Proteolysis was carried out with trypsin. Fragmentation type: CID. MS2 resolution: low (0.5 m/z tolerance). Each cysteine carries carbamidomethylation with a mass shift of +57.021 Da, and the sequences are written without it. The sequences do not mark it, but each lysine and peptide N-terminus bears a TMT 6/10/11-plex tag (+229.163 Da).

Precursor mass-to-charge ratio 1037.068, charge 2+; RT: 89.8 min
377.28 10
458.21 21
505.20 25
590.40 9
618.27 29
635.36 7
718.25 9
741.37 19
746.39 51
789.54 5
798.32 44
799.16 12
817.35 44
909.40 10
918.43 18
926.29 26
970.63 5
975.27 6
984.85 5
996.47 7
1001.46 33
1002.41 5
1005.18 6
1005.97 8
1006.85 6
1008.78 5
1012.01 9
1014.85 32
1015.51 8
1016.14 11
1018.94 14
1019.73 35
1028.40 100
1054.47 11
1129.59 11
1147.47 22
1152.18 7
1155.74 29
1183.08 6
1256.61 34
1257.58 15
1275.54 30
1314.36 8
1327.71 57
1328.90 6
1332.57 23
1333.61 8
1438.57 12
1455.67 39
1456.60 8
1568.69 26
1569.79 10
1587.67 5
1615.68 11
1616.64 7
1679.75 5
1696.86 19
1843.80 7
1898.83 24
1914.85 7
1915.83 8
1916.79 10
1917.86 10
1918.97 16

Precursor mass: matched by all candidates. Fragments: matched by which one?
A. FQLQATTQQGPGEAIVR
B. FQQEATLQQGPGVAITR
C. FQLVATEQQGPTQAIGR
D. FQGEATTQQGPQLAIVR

Answer: A
Tally of matched b and y ions: 23 for A, 5 for B, 9 for C and 7 for D.

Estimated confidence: very high
Fragment matches:
458.21,y(4)+
741.37,y(7)+
798.32,y(8)+
926.29,y(9)+
1054.47,y(10)+
1256.61,y(12)+
1327.71,y(13)+
1455.67,y(14)+
1568.69,y(15)+
1696.86,y(16)+
377.28,b(1)+
505.20,b(2)+
618.27,b(3)+
746.39,b(4)+
817.35,b(5)+
918.43,b(6)+
1147.47,b(8)+
1275.54,b(9)+
1332.57,b(10)+
1615.68,b(13)+
1898.83,b(16)+
909.40,y(9)-NH3+
1438.57,y(14)-NH3+
1679.75,y(16)-NH3+
1001.46,b(7)-H2O+
1129.59,b(8)-H2O+
590.40,a(3)+
1587.67,a(13)+
1028.40,prec-H2O++
799.16,y(8)+ iso1
1328.90,y(13)+ iso1
1333.61,b(10)+ iso1
1456.60,y(14)+ iso1
1569.79,y(15)+ iso1
1616.64,b(13)+ iso1